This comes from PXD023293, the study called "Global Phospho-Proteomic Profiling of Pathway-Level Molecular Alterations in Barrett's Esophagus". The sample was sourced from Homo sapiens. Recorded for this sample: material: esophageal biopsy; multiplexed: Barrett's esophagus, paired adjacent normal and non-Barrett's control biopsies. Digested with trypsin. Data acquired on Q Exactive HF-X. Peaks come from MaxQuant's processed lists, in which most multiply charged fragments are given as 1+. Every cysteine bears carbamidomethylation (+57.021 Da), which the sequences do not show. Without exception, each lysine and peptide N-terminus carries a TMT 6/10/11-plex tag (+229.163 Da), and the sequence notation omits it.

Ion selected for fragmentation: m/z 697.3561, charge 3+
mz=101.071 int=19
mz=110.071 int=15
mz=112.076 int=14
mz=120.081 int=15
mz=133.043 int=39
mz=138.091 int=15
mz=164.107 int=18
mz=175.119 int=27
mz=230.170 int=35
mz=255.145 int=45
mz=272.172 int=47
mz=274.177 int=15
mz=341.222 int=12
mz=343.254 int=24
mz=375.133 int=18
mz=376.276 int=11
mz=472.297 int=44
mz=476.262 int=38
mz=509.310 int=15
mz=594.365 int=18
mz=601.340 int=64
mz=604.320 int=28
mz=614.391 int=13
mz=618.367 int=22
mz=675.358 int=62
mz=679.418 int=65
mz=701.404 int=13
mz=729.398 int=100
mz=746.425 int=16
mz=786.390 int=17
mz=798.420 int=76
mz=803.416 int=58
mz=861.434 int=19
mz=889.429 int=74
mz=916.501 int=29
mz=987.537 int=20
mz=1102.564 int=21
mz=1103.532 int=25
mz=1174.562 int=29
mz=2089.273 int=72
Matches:
1) LEEQCVDALQAQGFPR: confident
Chemical formula: C87[13C]4H145N24[15N]O29S
Error: -0.0 ppm
Backbone bonds with an ion: 14 of 15
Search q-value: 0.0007
Protein: 5-oxoprolinase (OPLAH, O14841)
Position in protein: 554-569
Organism: Homo sapiens
Order taken from the database: G13-F14
Explained peaks:
mz=101.071 int=19 (Imm-Q)
mz=110.071 int=15 (?)
mz=112.076 int=14 (?)
mz=120.081 int=15 (Imm-F)
mz=133.043 int=39 (Imm-C(cam))
mz=138.091 int=15 (?)
mz=164.107 int=18 (?)
mz=175.119 int=27 (y1)
mz=230.170 int=35 (tag ion)
mz=255.145 int=45 (y2-NH3)
mz=272.172 int=47 (y2)
mz=274.177 int=15 (?)
mz=341.222 int=12 (?)
mz=343.254 int=24 (b1)
mz=375.133 int=18 (int CVD)
mz=376.276 int=11 (?)
mz=472.297 int=44 (b2)
mz=476.262 int=38 (y4)
mz=509.310 int=15 (?)
mz=594.365 int=18 (?)
mz=601.340 int=64 (b3)
mz=604.320 int=28 (y5)
mz=614.391 int=13 (?)
mz=618.367 int=22 (?)
mz=675.358 int=62 (y6)
mz=679.418 int=65 (?)
mz=701.404 int=13 (a4)
mz=729.398 int=100 (b4)
mz=746.425 int=16 (?)
mz=786.390 int=17 (y7-NH3)
mz=798.420 int=76 (?)
mz=803.416 int=58 (y7)
mz=861.434 int=19 (a5)
mz=889.429 int=74 (b5)
mz=916.501 int=29 (y8)
mz=987.537 int=20 (y9)
mz=1102.564 int=21 (y10)
mz=1103.532 int=25 (b7)
mz=1174.562 int=29 (b8)
mz=2089.273 int=72 (?)